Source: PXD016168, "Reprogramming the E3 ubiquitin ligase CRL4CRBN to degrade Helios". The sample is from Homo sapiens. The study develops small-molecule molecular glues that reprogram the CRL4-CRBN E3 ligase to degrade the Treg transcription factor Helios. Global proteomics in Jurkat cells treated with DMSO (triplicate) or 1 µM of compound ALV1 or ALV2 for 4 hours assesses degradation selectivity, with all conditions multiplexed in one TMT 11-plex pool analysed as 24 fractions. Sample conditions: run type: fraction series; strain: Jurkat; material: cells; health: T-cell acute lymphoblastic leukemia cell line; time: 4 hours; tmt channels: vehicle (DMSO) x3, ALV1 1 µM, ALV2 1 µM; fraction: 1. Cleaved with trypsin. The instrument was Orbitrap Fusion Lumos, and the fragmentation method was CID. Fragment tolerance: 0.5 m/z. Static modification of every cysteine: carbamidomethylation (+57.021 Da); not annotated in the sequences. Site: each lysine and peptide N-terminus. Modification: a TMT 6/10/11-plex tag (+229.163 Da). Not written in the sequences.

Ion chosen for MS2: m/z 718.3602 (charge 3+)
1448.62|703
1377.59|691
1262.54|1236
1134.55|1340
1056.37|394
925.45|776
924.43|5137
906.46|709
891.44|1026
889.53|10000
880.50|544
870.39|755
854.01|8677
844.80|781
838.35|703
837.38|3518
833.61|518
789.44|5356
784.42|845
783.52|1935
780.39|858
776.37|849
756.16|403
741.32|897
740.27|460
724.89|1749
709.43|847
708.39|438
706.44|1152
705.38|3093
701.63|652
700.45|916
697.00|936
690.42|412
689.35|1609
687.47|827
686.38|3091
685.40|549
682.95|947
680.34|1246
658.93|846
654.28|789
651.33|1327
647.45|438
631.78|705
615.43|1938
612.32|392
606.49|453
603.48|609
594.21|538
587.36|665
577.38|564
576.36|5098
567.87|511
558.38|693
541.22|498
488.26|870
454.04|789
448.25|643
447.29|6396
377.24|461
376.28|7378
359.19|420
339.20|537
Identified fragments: 889.53 [b(14)^2+]; 854.01 [b(13)^2+]; 376.28 [y(1)]; 447.29 [y(2)]; 789.44 [b(12)^2+]; 924.43 [b(6)]; 576.36 [y(3)]; 837.38 [b(5)]; 705.38 [y(4)]; 615.43 [y(9)^2+]; 724.89 [b(11)^2+]; 689.35 [b(10)^2+]; 1134.55 [b(8)]; 651.33 [b(3)]; 680.34 [a(4) or b(10)-H2O^2+]; 1262.54 [b(9)]; 706.44 [y(4) 13C]; 891.44 [y(6)]; 488.26 [b(2)]; 780.39 [b(12)-H2O^2+]; 776.37 [y(5)]; 658.93 [y(10)^2+]; 925.45 [b(6) 13C]; 906.46 [b(6)-H2O]; 631.78 [b(9)^2+]; 838.35 [b(5) 13C]; 1448.62 [b(11)]; 1377.59 [b(10)]; 448.25 [y(2) 13C]; 577.38 [y(3) 13C]; 880.50 [b(14)-H2O^2+]; 833.61 [y(13)^2+]; 567.87 [b(8)^2+]; 377.24 [y(1) 13C]; 606.49 [y(9)-H2O^2+]; 708.39 [b(4)]; 359.19 [b(1)]
Top hit: EEYGESPLQDAEEAK
Certainty: 99%
Formula: C87[13C]8H147N19[15N]2O35; Matched intensity: 79%; Bonds covered: 13 of 14; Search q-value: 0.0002; Organism: Homo sapiens; Measured neutral mass: 2152.059 Da; Stretches of unproven order: P7-L8